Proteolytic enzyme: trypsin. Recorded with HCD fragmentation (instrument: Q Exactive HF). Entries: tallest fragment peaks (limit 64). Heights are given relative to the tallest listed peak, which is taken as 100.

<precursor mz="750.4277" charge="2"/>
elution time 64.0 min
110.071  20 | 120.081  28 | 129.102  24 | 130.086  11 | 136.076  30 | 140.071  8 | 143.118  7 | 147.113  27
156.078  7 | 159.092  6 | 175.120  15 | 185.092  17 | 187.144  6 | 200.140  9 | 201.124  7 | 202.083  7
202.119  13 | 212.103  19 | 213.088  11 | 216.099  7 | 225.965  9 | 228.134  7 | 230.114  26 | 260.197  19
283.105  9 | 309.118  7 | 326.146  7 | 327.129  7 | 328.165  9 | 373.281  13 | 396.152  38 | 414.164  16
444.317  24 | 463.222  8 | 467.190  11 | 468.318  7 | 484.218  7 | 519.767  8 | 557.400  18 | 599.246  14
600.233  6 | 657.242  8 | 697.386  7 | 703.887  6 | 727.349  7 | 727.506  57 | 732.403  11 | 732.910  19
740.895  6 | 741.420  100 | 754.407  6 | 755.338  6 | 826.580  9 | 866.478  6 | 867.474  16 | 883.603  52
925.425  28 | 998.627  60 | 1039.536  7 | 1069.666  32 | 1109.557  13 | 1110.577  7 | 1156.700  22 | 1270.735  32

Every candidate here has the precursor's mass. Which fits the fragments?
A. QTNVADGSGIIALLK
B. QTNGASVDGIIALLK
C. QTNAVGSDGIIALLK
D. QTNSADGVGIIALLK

D. The b and y ion matches total 9 for A, 9 for B, 9 for C and 13 for D.

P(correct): 99%
Assignments: 129.102 = y1-H2O, 130.086 = y1-NH3, 147.113 = y1, 202.083 = internal NS, 202.119 = a2, 212.103 = b2-H2O, 213.088 = b2-NH3, 216.099 = internal TN, 230.114 = b2, 260.197 = y2, 326.146 = b3-H2O, 327.129 = b3-NH3, 373.281 = y3, 414.164 = b4-NH3, 444.317 = y4, 484.218 = b5-H2O, 557.400 = y5, 599.246 = b6-H2O, 600.233 = b6-NH3, 657.242 = b7-NH3, 727.506 = y7, 741.420 = precursor-H2O^2+, 755.338 = b8-H2O, 826.580 = y8, 883.603 = y9, 925.425 = b10-H2O, 998.627 = y10, 1069.666 = y11, 1109.557 = b12-H2O, 1156.700 = y12, 1270.735 = y13